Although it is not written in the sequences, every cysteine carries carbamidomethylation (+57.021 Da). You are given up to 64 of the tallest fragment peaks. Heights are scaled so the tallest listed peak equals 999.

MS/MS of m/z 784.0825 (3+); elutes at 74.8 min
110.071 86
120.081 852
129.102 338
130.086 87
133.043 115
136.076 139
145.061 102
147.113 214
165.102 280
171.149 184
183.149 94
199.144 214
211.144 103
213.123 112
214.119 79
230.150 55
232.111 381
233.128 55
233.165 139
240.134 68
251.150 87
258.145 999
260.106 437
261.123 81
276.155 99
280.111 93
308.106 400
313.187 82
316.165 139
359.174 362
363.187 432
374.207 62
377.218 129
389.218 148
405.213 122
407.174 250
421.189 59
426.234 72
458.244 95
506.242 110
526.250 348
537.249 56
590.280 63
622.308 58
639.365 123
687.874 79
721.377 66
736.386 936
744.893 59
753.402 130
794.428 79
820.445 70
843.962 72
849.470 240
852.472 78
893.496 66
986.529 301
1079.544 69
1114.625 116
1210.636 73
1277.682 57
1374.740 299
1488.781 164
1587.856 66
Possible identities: {"SGLFCVVVNPYKHLPIYSEK": "very strong"}
Mods: only the fixed ones
Calculated mass: 2349.2191 Da
Precursor error: +2.8 ppm
Intensity explained: 89%
Backbone bonds with an ion: 17 of 19
From protein: Myosin-11 (MYH11, P35749)
Protein positions: 118-137
Residues the ladder does not order: S1-G2, P15-I16
Fragment assignments: 147.113 (y1); 276.155 (y2); 363.187 (y3); 526.250 (y4); 736.386 (y6); 849.470 (y7); 986.529 (y8); 1114.625 (y9); 1277.682 (y10); 1374.740 (y11); 687.874 (y11++); 1488.781 (y12); 744.893 (y12++); 1587.856 (y13); 794.428 (y13++); 843.962 (y14++); 893.496 (y15++); 145.061 (b2); 258.145 (b3); 405.213 (b4); 129.102 (y1-H2O); 130.086 (y1-NH3); 622.308 (y5-NH3); 240.134 (b3-H2O); 230.150 (a3); 377.218 (a4); 171.149 (int(VV-CO)); 183.149 (int(LP-CO)); 199.144 (int(VV)); 211.144 (int(LP)); 214.119 (int(VN)); 232.111 (int(CV-CO)); 233.128 (int(PY-CO)); 251.150 (int(HL)); 260.106 (int(CV)); 261.123 (int(PY)); 280.111 (int(FC-CO)); 308.106 (int(FC)); 313.187 (int(VVN)); 359.174 (int(CVV)); 374.207 (int(PIY)); 389.218 (int(PYK)); 407.174 (int(FCV)); 421.189 (int(LFC)); 458.244 (int(CVVV)); 506.242 (int(FCVV)); 590.280 (int(PIYSE)); 639.365 (int(PYKHL)); 110.071 (immonium H); 120.081 (immonium F); 133.043 (immonium C(cam)); 136.076 (immonium Y)

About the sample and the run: Species: Homo sapiens. Recorded for this sample: clinical group: histologically normal; time: adult; material: rectum; extract: basic reversed-phase peptide fractionation; method: basic reversed-phase fractionation, LTQ Orbitrap Elite; fraction: 10. The experiment used HCD for fragmentation.